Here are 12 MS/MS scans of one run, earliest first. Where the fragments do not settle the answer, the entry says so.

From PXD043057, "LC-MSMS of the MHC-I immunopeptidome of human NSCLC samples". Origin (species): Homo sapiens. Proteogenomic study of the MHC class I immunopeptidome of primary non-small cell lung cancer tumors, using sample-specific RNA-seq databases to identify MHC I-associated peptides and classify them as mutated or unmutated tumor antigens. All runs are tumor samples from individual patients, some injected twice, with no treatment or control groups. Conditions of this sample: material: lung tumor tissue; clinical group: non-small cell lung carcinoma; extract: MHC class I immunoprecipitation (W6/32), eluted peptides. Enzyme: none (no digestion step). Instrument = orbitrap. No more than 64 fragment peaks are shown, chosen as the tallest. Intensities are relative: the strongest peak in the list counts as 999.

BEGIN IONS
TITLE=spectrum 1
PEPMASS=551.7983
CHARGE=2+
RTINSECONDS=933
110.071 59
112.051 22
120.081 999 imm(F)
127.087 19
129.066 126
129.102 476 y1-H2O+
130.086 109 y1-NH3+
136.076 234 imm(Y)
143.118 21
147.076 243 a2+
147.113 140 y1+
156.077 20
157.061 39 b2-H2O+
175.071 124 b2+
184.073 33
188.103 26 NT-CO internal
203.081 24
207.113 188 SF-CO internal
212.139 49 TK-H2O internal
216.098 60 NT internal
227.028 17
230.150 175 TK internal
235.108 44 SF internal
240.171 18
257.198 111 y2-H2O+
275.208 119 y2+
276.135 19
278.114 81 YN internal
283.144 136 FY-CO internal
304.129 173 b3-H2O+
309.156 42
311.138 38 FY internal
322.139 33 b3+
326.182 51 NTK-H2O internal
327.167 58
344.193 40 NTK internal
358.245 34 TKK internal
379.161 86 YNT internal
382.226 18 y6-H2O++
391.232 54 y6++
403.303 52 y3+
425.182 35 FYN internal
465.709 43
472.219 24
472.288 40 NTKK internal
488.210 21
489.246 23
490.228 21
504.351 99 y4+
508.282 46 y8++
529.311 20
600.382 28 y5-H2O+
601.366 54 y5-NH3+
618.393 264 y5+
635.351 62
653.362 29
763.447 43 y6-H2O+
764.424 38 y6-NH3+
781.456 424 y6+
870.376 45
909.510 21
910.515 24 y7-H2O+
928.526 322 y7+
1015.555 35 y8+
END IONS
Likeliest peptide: SSFYNTKKK
Reliability: 0.99
Calculated monoisotopic mass: 1101.5819 Da
Error: +0.2 ppm
Bond coverage: 8 of 8
Order taken from the database: none

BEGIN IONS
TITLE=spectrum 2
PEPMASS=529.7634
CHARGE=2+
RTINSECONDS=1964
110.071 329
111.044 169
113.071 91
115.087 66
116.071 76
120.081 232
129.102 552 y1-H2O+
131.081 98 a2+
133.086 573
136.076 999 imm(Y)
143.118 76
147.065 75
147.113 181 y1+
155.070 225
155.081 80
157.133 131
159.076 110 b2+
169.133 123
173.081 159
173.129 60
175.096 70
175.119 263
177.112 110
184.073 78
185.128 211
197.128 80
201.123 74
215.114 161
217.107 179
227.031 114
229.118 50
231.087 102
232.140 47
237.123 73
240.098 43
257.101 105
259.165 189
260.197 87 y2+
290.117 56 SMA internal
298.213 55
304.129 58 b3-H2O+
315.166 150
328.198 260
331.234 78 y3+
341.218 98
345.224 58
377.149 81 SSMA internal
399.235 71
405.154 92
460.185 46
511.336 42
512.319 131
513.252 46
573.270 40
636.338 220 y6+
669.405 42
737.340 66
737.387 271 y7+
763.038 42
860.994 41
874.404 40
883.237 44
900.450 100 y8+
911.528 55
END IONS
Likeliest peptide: GTYTSSMALK
Reliability: 0.99
Calculated monoisotopic mass: 1057.5114 Da
Error: +0.8 ppm
Bond coverage: 6 of 9
Order taken from the database: G1-T2, S5-M7

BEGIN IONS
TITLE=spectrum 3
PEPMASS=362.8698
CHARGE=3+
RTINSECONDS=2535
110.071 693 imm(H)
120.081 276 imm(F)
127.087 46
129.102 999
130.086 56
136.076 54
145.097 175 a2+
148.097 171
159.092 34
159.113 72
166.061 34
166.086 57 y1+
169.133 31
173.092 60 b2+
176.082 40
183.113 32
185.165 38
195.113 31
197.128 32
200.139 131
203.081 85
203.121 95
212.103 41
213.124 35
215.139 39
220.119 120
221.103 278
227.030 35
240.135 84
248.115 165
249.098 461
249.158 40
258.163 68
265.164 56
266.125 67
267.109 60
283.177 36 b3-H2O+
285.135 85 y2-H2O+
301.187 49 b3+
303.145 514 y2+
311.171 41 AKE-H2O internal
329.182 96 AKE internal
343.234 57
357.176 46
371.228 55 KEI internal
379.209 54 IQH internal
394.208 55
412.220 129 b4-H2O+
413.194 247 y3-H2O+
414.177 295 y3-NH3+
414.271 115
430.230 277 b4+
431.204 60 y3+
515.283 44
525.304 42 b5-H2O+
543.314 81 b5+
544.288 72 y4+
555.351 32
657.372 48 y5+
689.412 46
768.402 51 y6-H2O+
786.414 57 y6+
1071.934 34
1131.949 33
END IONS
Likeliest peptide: TAKEIIQHF
Reliability: 0.99
Calculated monoisotopic mass: 1085.5869 Da
Error: +0.6 ppm
Bond coverage: 7 of 8
Order taken from the database: T1-A2

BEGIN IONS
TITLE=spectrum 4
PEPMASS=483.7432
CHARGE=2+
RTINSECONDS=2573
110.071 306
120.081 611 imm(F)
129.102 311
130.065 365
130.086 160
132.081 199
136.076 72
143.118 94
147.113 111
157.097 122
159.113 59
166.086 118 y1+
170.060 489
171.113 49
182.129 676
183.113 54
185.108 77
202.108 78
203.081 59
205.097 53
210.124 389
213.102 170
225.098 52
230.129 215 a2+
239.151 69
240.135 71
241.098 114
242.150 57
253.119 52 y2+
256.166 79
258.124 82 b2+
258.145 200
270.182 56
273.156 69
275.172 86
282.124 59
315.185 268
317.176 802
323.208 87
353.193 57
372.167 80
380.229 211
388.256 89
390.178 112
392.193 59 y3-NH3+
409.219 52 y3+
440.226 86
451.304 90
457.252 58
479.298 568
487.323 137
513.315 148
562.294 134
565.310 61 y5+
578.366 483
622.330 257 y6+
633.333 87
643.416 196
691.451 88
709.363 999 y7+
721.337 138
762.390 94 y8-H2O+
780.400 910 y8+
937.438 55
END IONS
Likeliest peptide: WASGGVRSF
Reliability: 0.99
Calculated monoisotopic mass: 965.4719 Da
Error: -0.1 ppm
Bond coverage: 7 of 8
Order taken from the database: G5-V6

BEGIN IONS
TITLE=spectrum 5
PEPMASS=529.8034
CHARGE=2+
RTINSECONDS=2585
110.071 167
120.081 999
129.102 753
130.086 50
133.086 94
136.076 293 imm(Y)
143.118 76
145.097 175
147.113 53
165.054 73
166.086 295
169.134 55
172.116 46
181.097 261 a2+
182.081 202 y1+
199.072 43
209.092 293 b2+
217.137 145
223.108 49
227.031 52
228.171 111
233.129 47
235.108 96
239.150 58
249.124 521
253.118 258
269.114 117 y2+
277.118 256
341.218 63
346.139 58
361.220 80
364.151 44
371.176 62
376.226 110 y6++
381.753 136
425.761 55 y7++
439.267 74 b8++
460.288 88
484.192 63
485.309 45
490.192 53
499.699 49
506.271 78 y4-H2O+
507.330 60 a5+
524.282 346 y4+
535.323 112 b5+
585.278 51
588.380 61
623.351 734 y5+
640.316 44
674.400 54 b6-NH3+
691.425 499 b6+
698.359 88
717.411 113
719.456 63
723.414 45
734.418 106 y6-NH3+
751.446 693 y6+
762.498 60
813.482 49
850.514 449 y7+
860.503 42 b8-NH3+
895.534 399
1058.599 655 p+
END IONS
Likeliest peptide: (pyro)-QPVKVRVSY
Reliability: 0.99
Calculated monoisotopic mass: 1057.5920 Da
Error: +0.2 ppm
Bond coverage: 7 of 8
Order taken from the database: Q1-P2

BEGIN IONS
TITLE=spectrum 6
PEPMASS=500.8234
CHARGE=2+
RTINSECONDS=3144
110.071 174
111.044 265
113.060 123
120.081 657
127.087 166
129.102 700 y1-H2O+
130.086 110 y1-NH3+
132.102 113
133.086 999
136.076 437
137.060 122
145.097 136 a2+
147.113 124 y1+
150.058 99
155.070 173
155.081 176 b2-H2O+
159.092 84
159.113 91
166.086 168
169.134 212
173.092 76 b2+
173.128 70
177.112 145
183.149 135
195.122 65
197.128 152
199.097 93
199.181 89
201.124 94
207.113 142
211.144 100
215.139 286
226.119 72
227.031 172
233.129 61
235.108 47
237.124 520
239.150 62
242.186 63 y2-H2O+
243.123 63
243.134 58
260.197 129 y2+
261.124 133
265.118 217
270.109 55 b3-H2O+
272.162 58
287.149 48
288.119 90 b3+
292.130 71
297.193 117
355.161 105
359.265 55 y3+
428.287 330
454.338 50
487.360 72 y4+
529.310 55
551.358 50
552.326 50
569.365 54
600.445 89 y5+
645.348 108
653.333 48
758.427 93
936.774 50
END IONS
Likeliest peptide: ATDLLKVLK
Reliability: 0.90
Calculated monoisotopic mass: 999.6328 Da
Error: -0.6 ppm
Bond coverage: 7 of 8
Order taken from the database: A1-T2

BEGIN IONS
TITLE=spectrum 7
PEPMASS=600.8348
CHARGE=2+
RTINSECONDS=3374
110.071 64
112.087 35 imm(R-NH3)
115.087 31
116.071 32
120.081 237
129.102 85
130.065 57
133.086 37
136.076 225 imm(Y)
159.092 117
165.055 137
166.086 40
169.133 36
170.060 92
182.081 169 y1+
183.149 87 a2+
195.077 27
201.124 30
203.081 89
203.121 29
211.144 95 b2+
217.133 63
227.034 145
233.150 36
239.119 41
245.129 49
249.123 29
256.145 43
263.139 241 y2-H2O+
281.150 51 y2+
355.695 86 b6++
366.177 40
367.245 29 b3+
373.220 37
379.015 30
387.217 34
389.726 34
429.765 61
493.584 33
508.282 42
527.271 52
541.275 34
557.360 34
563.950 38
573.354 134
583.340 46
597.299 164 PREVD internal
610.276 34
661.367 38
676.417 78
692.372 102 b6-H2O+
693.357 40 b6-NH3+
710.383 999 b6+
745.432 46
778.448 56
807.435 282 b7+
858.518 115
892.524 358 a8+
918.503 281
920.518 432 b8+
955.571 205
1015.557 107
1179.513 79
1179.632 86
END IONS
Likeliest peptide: LPREVDPLVY
Reliability: 0.99
Calculated monoisotopic mass: 1199.6550 Da
Error: +0.0 ppm
Bond coverage: 6 of 9
Order taken from the database: L1-P2, E4-D6

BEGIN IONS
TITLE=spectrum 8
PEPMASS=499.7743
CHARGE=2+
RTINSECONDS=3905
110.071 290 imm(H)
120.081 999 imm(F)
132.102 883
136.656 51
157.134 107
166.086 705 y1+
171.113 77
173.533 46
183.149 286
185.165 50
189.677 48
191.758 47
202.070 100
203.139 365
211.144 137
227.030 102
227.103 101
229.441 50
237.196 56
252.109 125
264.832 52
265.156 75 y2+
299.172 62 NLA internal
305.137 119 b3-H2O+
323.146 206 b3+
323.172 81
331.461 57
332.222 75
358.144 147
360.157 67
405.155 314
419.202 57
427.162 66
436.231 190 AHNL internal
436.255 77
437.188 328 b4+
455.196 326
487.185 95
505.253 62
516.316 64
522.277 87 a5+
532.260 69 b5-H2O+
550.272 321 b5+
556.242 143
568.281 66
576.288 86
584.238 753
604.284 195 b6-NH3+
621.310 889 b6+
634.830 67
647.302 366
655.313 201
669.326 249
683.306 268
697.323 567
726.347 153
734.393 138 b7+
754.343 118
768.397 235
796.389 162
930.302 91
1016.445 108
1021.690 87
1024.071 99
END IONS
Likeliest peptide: NAHNLALVF
Reliability: 0.99
Calculated monoisotopic mass: 997.5345 Da
Error: -0.5 ppm
Bond coverage: 6 of 8
Order taken from the database: N1-H3

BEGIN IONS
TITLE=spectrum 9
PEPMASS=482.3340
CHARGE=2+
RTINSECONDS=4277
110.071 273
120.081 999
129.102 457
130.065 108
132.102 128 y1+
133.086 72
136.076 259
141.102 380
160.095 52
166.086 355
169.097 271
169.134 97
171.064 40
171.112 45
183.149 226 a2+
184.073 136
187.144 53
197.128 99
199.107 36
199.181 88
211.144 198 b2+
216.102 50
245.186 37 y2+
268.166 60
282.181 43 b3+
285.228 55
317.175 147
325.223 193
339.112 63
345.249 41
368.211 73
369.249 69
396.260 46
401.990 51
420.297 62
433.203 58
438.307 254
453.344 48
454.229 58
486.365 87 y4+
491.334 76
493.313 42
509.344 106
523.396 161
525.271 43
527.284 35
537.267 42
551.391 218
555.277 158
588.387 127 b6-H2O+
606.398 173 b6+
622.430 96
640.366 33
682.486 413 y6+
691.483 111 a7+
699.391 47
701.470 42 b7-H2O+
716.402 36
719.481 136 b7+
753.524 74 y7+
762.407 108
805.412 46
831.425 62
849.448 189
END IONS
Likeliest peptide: LPAPVKLIL
Reliability: 0.99
Calculated monoisotopic mass: 962.6528 Da
Error: +0.6 ppm
Bond coverage: 6 of 8
Order taken from the database: L1-P2, P4-V5

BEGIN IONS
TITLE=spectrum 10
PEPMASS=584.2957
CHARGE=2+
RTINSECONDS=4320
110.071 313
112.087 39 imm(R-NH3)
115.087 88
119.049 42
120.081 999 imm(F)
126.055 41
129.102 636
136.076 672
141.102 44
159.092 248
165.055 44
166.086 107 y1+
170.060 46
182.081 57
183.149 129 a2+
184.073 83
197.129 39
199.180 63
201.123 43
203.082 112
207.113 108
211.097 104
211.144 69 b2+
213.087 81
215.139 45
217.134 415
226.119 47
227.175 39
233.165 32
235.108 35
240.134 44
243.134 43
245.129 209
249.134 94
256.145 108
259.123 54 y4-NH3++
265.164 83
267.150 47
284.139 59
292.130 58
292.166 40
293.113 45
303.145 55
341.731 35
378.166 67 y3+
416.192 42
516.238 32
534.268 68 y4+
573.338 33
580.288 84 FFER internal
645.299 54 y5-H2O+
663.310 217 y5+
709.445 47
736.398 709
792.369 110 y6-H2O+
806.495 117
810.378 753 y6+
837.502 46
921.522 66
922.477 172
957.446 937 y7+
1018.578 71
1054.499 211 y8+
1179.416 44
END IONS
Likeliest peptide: LPFFERPDF
Reliability: 0.99
Calculated monoisotopic mass: 1166.5760 Da
Error: +0.7 ppm
Bond coverage: 7 of 8
Order taken from the database: P7-D8

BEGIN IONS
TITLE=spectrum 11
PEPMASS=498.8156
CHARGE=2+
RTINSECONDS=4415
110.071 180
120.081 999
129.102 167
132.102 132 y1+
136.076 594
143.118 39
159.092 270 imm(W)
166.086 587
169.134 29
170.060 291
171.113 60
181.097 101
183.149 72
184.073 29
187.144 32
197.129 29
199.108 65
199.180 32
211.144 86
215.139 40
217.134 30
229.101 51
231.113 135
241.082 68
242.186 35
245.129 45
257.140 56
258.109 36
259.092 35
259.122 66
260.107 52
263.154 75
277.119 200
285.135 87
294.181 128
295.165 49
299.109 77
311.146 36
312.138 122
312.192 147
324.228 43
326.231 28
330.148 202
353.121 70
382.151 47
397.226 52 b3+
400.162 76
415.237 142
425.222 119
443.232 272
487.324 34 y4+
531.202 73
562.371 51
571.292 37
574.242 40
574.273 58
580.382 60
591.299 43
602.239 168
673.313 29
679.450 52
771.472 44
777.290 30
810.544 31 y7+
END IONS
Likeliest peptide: WPLLKQVL
Reliability: 0.50

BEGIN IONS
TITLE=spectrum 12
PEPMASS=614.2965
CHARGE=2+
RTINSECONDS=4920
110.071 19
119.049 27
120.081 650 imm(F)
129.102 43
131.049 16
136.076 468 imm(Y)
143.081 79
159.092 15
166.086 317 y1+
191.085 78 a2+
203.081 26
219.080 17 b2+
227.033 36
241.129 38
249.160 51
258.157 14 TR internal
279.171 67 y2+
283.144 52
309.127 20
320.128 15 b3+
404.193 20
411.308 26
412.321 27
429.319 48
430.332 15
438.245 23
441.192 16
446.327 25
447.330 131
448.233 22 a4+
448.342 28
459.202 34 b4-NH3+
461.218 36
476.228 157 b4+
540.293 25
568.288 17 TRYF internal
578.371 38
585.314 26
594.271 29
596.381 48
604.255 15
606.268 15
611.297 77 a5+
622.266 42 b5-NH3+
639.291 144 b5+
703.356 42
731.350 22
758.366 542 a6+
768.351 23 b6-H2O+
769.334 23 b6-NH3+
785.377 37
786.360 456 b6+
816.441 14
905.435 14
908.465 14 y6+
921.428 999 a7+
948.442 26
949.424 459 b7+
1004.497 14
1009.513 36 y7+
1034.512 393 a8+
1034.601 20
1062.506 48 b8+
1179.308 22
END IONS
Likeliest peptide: SMTRYFYLF
Reliability: 0.99
Calculated monoisotopic mass: 1226.5794 Da
Error: -0.8 ppm
Bond coverage: 7 of 8
Order taken from the database: S1-M2